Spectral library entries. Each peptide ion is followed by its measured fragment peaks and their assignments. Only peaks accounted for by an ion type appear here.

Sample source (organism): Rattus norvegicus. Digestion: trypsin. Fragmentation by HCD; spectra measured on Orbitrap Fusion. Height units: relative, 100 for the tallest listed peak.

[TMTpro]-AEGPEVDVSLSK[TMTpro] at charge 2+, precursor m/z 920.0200
#1 376.251/100 "b1"
#2 451.320/79 "y1"
#3 505.294/73 "b2"
#4 1003.509/71 "b7 isotope"
#5 538.352/70 "y2"
#6 305.214/65 "cleaved tag"
#7 1002.506/62 "b7"
#8 738.468/56 "y4"
#9 562.315/44 "b3"
#10 837.536/39 "y5"
#11 348.256/38 "a1"
#12 789.414/33 "b5 isotope"
#13 788.411/32 "b5"
#14 651.436/28 "y3"
#15 1102.577/25 "b8 isotope"
#16 887.479/25 "b6"
#17 953.566/23 "y6 isotope"
#18 1101.574/21 "b8"
#19 952.562/20 "y6"
#20 477.299/18 "a2"
#21 1278.729/13 "y9 isotope"
#22 227.103/12 "int. PE"
#23 441.198/11 "int. PEVD"
#24 1284.682/10 "b10-H2O isotope"
#25 1188.605/10 "b9"
#26 859.484/9 "a6"
#27 1277.728/9 "y9"
#28 284.124/8 "int. EGP"
#29 760.414/8 "a5"
#30 1334.748/8 "y10"
#31 326.171/8 "int. PEV"
#32 1283.681/8 "b10-H2O"
Estimated confidence: very strong

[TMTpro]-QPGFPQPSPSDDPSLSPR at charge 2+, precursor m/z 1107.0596
#1 656.372/100 "y6"
#2 433.273/56 "b1"
#3 405.278/16 "a1"
#4 734.415/14 "b4"
#5 1254.594/11 "y12"
#6 706.420/10 "a4"
#7 1479.706/10 "y14"
#8 771.399/9 "y7"
#9 305.214/8 "cleaved tag"
#10 587.347/7 "b3"
#11 226.118/6 "int. PQ"
#12 1780.848/6 "y17"
#13 255.145/4 "y2-NH3"
#14 1070.510/4 "y10"
#15 527.261/4 "int. PGFPQ"
#16 959.526/4 "b6"
#17 638.362/4 "y6-H2O"
#18 272.172/3 "y2"
#19 415.146/3 "int. PSDD"
#20 359.204/3 "y3"
#21 599.230/3 "int. PSPSDD"
#22 639.346/3 "y6-NH3"
#23 302.150/3 "int. PGF"
#24 385.208/2 "int. PSLS"
#25 175.119/2 "y1"
#26 342.177/2 "y3-NH3"
#27 155.081/2 "int. PG"
#28 530.326/1 "b2"
#29 399.203/1 "int. PGFP"
#30 740.356/1 "y14^2"
#31 1365.628/1 "y13-NH3"
#32 535.759/1 "y10^2"
#33 1157.544/1 "y11"
#34 627.802/1 "y12^2"
#35 472.287/1 "y4"
#36 484.204/1 "int. PSPSD"
#37 931.530/1 "a6"
Estimated confidence: very strong

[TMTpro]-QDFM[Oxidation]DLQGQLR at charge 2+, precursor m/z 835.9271
#1 803.929/100 "p-CH4SO^2"
#2 714.426/60 "y6"
#3 305.214/39 "cleaved tag"
#4 175.119/33 "y1"
#5 1059.559/28 "y9-CH4SO"
#6 548.300/22 "b2"
#7 667.374/21 "a3"
#8 893.433/16 "b5-CH4SO"
#9 433.273/13 "b1"
#10 829.446/10 "y7"
#11 695.368/9 "b3"
#12 1174.586/8 "y10-CH4SO"
#13 158.092/7 "y1-NH3"
#14 957.433/6 "b5"
#15 405.278/6 "a1"
#16 912.490/6 "y8-CH4SO"
#17 473.284/5 "y4"
#18 288.203/4 "y2"
Estimated confidence: very strong

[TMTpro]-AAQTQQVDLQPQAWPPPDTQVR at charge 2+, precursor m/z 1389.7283
#1 909.478/100 "y8"
#2 503.293/47 "y4"
#3 376.251/27 "b1"
#4 575.347/23 "b3"
#5 812.426/22 "y7"
#6 1392.707/20 "y12 isotope"
#7 932.511/20 "b6"
#8 1391.704/18 "y12"
#9 1146.606/17 "b8"
#10 447.288/17 "b2"
#11 676.394/12 "b4"
#12 892.453/12 "y8-NH3"
#13 804.452/12 "b5"
#14 1095.556/11 "y9"
#15 1387.747/10 "b10"
#16 348.256/10 "a1"
#17 305.214/9 "cleaved tag"
#18 1031.580/8 "b7"
#19 715.373/8 "y6"
#20 175.119/7 "y1"
#21 1260.694/6 "b9 isotope"
#22 1259.689/6 "b9"
#23 297.155/4 "int. PQA"
#24 547.353/4 "a3"
#25 891.470/4 "y8-H2O"
#26 794.416/3 "y7-H2O"
#27 402.246/3 "y3"
#28 1129.587/3 "b8-NH3"
#29 1370.722/3 "b10-NH3"
#30 1502.738/3 "y13-NH3"
#31 904.519/3 "a6"
#32 419.293/3 "a2"
#33 776.461/3 "a5"
#34 1519.760/3 "y13"
#35 230.113/3 "int. QT"
#36 274.187/2 "y2"
#37 795.400/2 "y7-NH3"
Estimated confidence: very strong

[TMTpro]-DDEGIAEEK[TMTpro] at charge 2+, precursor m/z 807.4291
#1 535.268/100 "b2"
#2 451.320/69 "y1"
#3 420.242/38 "b1"
#4 305.214/38 "cleaved tag"
#5 834.417/32 "b5"
#6 721.332/28 "b4"
#7 780.442/28 "y4"
#8 709.405/23 "y3"
#9 580.363/22 "y2"
#10 664.310/18 "b3"
#11 905.454/18 "b6"
#12 1079.597/14 "y7"
#13 1034.495/14 "b7"
#14 1163.539/12 "b8"
#15 950.547/12 "y6"
#16 392.247/11 "a1"
#17 798.427/9 "p-H2O^2"
#18 1194.620/8 "y8"
#19 636.317/5 "a3"
Estimated confidence: very strong